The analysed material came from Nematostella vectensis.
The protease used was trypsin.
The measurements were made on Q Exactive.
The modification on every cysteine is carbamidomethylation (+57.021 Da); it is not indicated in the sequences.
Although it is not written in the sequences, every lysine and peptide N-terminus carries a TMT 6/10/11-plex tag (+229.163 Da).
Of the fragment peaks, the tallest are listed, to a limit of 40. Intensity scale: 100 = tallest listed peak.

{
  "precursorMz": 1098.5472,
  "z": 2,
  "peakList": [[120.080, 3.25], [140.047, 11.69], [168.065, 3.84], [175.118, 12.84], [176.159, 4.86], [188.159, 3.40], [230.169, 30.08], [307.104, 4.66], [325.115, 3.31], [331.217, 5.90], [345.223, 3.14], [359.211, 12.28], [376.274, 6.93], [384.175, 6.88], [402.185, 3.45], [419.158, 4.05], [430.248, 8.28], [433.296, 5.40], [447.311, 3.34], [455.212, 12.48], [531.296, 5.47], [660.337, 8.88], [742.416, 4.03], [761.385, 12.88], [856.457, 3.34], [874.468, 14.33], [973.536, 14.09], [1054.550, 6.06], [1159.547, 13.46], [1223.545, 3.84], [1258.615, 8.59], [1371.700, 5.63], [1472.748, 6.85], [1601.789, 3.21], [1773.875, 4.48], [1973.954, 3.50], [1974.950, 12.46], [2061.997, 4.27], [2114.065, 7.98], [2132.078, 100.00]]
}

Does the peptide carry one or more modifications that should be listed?
Yes, the peptide has oxidation on M14.

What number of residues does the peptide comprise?
Its length is 18 residues.

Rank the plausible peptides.
- EATETLVGCAENLM(ox)SAVR | almost certain

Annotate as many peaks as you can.
175.118 (y1); 230.169 (intact tag); 331.217 (a1); 345.223 (y3); 359.211 (b1); 430.248 (b2); 531.296 (b3); 660.337 (b4); 742.416 (y7-CH4SO); 761.385 (b5); 856.457 (b6-H2O); 874.468 (b6); 973.536 (b7); 1159.547 (y11-CH4SO); 1223.545 (y11); 1258.615 (y12-CH4SO); 1371.700 (y13-CH4SO); 1472.748 (y14-CH4SO); 1601.789 (y15-CH4SO); 1773.875 (y17-CH4SO)

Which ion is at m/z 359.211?
The ion at m/z 359.211 is b1, corresponding to the first residue (E), charge 1+.